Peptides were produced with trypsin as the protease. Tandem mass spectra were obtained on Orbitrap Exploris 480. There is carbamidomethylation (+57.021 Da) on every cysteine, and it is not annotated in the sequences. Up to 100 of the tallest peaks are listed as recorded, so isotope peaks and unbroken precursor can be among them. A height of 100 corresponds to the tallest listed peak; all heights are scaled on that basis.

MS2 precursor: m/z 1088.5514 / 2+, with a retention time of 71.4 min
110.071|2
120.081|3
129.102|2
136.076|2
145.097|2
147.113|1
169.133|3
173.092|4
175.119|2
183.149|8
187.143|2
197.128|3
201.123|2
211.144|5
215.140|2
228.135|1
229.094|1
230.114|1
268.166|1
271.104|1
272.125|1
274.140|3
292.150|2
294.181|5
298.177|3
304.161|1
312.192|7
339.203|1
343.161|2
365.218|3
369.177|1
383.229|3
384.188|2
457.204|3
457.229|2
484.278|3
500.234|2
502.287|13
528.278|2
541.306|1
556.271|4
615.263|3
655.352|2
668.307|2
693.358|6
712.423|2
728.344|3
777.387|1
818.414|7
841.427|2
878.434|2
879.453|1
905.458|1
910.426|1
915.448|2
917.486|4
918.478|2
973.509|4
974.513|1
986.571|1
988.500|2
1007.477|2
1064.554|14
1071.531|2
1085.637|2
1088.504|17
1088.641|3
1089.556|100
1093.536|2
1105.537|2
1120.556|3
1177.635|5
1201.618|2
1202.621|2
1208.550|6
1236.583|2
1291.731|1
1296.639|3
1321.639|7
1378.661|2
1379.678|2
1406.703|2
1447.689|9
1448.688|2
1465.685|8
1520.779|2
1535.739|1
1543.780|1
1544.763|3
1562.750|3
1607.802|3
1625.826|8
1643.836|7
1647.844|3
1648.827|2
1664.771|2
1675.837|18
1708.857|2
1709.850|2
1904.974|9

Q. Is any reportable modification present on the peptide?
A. No, none.

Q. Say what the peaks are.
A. y1 at 147.113, y5 at 541.306, y6 at 655.352, y7 at 818.414, y8 at 917.486, y9 at 1064.554, y10 at 1177.635, y13 at 1520.779, y14 at 1607.802, y15 at 1708.857, y17 at 1904.974, b3 at 272.125, b4 at 369.177, y1-H2O at 129.102, imm H at 110.071, imm F at 120.081, imm Y at 136.076, y15 isotope at 1709.850

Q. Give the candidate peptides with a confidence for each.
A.
  DGVPVTSDDLIFVYNSIGHK (prob. 0.99)

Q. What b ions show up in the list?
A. b3 and b4.